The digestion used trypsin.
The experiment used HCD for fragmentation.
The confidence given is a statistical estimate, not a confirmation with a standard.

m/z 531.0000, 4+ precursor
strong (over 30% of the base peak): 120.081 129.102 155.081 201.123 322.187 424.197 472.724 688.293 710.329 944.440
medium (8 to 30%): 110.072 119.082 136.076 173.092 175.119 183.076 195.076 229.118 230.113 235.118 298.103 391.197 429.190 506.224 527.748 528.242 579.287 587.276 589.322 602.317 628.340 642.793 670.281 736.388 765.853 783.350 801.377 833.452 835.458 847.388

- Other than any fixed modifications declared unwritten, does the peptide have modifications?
  The answer is no.

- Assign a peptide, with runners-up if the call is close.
  1. EADFKDLETQPHMQEFR - 0.99

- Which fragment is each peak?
  175.12 y1
322.19 y2
579.29 y4
710.33 y5
847.39 y6
424.20 y6++
944.44 y7
472.72 y7++
587.28 y9++
765.85 y12++
527.75 y8-H2O++
528.24 y8-NH3++
642.79 y10-H2O++
183.08 b2-H2O
298.10 b3-H2O
688.29 b6-H2O
801.38 b7-H2O
173.09 a2
201.12 internal DL-CO
229.12 internal DL
230.11 internal TQ
235.12 internal PH
391.20 internal DFK
506.22 internal DFKD
110.07 imm. H
120.08 imm. F

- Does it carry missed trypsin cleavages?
  Missed sites: 1, after K5.

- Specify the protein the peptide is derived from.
  Prolyl 3-hydroxylase 1 (P3H1, Q32P28), residues 194 to 210.